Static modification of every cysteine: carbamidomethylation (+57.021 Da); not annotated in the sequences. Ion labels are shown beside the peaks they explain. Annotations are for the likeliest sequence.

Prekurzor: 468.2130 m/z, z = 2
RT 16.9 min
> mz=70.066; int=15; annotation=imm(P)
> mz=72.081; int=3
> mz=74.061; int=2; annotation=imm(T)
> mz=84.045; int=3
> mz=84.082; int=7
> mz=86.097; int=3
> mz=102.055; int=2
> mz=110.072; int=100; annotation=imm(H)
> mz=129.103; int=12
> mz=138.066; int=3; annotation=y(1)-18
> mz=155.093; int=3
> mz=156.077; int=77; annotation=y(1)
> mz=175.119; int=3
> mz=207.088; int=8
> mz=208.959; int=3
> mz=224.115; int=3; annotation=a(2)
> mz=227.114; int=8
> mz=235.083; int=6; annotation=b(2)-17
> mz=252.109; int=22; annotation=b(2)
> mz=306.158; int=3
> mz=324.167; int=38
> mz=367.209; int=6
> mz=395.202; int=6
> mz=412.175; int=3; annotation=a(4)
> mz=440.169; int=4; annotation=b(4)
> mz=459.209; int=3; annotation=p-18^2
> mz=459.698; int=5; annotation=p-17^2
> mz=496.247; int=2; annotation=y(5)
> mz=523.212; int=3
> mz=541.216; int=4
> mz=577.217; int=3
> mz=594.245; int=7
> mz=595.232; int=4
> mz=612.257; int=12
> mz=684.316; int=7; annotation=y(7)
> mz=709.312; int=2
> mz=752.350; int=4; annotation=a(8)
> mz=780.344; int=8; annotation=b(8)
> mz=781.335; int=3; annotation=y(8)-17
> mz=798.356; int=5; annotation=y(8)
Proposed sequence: HNGMAAPTH (secure)
Modifications: none
Elemental formula: C38H58N14O12S
Calculated monoisotopic mass: 934.4079 Da
Mass error: +3.8 ppm
Backbone bonds with an ion: 4 of 8
From protein: oligopeptidase A (VL15_23195, A0A0J5WTV0)
Residues: 687-695
Observed mass: 934.411 Da

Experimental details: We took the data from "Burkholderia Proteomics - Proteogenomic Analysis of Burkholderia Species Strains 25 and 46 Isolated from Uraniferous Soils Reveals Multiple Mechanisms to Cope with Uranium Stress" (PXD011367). Sampled organism(s): Burkholderia sp. H5.7(2011). Sample details: strain: SRS-46; genome: SAMN08567954; material: cells; treatment: untreated (no uranium); dose: 0 µM uranium; time: 1 day; medium: 4 M medium with 0.04% yeast extract. Proteolysis: trypsin. Source instrument: Q Exactive.